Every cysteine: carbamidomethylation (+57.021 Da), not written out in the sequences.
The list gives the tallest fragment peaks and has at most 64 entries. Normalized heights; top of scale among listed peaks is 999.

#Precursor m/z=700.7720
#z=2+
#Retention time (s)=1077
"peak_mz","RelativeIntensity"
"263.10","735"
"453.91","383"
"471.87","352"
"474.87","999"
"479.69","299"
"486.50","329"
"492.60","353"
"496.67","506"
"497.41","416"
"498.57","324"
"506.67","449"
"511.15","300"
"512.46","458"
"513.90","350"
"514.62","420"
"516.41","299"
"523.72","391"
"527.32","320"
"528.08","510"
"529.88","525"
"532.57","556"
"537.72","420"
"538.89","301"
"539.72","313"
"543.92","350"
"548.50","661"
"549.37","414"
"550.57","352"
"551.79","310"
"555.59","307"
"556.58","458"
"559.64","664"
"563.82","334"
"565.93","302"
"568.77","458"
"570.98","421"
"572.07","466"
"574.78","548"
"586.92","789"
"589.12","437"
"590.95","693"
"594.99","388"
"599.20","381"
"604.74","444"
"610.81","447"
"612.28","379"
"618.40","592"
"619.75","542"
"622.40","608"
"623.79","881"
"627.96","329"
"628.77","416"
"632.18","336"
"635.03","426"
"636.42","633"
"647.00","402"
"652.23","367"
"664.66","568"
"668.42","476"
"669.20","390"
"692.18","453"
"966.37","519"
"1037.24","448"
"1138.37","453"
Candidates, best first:
  M[+15.9949]DTASEEEETDK: 90%
Share of listed intensity explained: 7% | Backbone bonds with an ion: 3 of 11 | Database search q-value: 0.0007 | Protein's organism: Filifactor alocis | Neutral mass: 1399.529 Da
Explained peaks: y8 = 966.37; y9 = 1037.24; y10 = 1138.37; b2 = 263.10

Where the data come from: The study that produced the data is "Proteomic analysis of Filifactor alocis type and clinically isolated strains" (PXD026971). The sample analysed here came from Filifactor alocis. Recorded for this sample: material: cells; medium: fastidious anaerobe agar; time: 3 days; extract: tryptic digest (PreOmics iST). Cleaved with trypsin. Measured on Orbitrap Fusion (HCD). Fragments were measured at unit resolution, so match them within 0.5 m/z.